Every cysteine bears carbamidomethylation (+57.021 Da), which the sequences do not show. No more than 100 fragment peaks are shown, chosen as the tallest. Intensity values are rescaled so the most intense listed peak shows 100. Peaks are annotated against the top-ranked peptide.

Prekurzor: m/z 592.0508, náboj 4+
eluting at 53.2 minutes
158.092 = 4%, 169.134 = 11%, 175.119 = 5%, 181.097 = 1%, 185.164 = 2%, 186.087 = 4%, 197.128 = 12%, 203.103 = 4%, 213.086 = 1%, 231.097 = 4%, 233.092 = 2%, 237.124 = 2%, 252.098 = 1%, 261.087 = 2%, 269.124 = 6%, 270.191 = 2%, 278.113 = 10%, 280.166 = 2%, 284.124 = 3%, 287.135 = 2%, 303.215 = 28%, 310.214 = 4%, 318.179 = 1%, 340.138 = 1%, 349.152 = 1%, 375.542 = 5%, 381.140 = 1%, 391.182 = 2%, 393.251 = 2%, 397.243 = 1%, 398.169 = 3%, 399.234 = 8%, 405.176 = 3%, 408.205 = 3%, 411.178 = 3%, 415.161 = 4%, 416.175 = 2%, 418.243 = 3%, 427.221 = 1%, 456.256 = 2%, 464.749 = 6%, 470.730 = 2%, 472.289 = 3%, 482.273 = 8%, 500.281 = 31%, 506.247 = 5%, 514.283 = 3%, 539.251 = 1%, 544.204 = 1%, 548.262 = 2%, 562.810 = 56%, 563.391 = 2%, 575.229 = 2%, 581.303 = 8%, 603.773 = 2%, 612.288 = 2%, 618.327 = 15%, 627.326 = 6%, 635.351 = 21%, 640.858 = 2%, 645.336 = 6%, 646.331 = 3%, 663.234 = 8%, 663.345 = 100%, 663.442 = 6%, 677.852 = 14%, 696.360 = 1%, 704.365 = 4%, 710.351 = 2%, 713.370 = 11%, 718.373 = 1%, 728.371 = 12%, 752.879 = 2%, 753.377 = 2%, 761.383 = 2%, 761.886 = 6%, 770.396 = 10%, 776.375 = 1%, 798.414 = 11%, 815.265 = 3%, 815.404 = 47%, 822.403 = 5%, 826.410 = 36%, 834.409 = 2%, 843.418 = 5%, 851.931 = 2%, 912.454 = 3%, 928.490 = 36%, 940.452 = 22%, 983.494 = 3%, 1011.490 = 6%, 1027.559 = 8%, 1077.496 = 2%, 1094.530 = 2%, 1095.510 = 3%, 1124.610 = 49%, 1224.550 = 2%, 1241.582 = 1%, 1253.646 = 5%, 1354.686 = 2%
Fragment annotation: y1 at 175.119, y2 at 303.215, y3 at 418.243, y4 at 581.303, y5 at 728.371, y6 at 815.404, y6++ at 408.205, y7 at 928.490, y7++ at 464.749, y8 at 1027.559, y8++ at 514.283, y9 at 1124.610, y9++ at 562.810, y9+++ at 375.542, y10 at 1253.646, y10++ at 627.326, y11 at 1354.686, y11++ at 677.852, y12++ at 713.370, y13++ at 770.396, y14++ at 851.931, b2 at 270.191, b3 at 399.234, b4 at 500.281, b5 at 663.345, b6 at 826.410, b7 at 940.452, b7++ at 470.730, b8 at 1011.490, b8++ at 506.247, b10 at 1241.582, y1-NH3 at 158.092, y10-H2O++ at 618.327, y12-H2O++ at 704.365, y13-H2O++ at 761.383, y13-NH3++ at 761.886, y14-NH3++ at 843.418, b4-H2O at 482.273, b5-H2O at 645.336, b9-H2O at 1094.530, b9-NH3 at 1095.510, b9-NH3++ at 548.262, b10-NH3 at 1224.550, b10-H2O++ at 612.288, a4 at 472.289, a5 at 635.351, a6 at 798.414, a7 at 912.454, a8 at 983.494, int PV-CO at 169.134, int NA at 186.087, int PV at 197.128, int ET-CO at 203.103, int ET-H2O at 213.086, int ET at 231.097, int NAT-H2O at 269.124, int YN at 278.113, int NAT at 287.135, int PVI at 310.214, int YNA at 349.152, int PVIS at 397.243, int SFY at 398.169, int NATE at 416.175, int TEPV at 427.221
Assignment: RLETYYNATEPVISFYDKR - 99%
Modifications: none
Chemical formula: C108H161N27O33
Monoisotopic mass: 2364.1750 Da
Matched intensity: 89%
Backbone bonds with an ion: 17 of 18
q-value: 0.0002
Protein match: Adenylate kinase isoenzyme 1 (Ak1, Q9R0Y5)
Measured neutral mass: 2364.174 Da

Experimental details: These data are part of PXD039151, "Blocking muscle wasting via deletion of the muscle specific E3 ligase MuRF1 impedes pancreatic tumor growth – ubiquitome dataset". The sample derives from Mus musculus. Tibialis anterior muscles pooled per group (3-6 mice), proteins extracted and trypsin digested, diGly (K-ε-GG) peptides enriched with the PTMScan Ubiquitin Remnant Motif kit, LC-MS/MS on Orbitrap Fusion Lumos. Sample conditions: material: tibialis anterior muscle (pooled); extract: diGly (K-ε-GG) ubiquitin remnant peptide enrichment. Protease: trypsin. The mass spectrometer used was Orbitrap Fusion Lumos, with HCD as the fragmentation method.